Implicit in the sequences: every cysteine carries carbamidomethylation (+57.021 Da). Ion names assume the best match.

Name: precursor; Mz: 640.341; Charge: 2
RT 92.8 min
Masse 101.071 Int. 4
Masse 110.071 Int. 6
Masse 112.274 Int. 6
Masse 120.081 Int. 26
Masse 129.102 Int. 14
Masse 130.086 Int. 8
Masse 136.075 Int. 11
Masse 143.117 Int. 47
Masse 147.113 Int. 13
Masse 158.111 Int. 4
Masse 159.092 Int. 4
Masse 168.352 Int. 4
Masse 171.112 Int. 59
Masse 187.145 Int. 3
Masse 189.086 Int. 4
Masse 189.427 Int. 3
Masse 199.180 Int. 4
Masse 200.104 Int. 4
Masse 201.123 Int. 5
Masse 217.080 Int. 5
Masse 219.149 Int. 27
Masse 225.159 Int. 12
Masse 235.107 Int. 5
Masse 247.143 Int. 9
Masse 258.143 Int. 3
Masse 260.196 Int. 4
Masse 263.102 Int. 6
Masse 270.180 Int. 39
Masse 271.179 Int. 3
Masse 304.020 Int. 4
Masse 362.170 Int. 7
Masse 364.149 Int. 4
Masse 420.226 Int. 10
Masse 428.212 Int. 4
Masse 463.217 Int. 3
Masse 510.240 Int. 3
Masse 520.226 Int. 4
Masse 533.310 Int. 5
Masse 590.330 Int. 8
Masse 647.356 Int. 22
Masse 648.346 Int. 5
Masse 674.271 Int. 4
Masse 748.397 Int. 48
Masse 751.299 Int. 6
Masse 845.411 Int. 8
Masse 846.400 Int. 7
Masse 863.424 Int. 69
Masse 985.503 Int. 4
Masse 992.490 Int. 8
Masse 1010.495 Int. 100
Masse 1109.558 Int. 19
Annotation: 147.113 = y1 +K | 260.196 = y2 +I | 420.226 = y3 +C | 533.310 = y4 +L | 590.330 = y5 +G | 647.356 = y6 +G | 748.397 = y7 +T | 863.424 = y8 +D | 1010.495 = y9 +F | 1109.558 = y10 +V | 171.112 = b2 +GI | 270.180 = b3 +V | 129.102 = y1-H2O | 130.086 = y1-NH3 | 845.411 = y8-H2O | 846.400 = y8-NH3 | 992.490 = y9-H2O | 143.117 = a2 | 189.086 = internal DT-CO | 217.080 = internal DT | 219.149 = internal VF-CO | 235.107 = internal FD-CO | 247.143 = internal VF | 263.102 = internal FD | 362.170 = internal VFD | 364.149 = internal FDT | 463.217 = internal VFDT | 120.081 = F immonium
Peptide: GIVFDTGGLCIK 0.99
Matched intensity: 84%
Backbone bonds with an ion: 10 of 11
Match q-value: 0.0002

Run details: Protease: trypsin. Acquired on Q Exactive HF with HCD.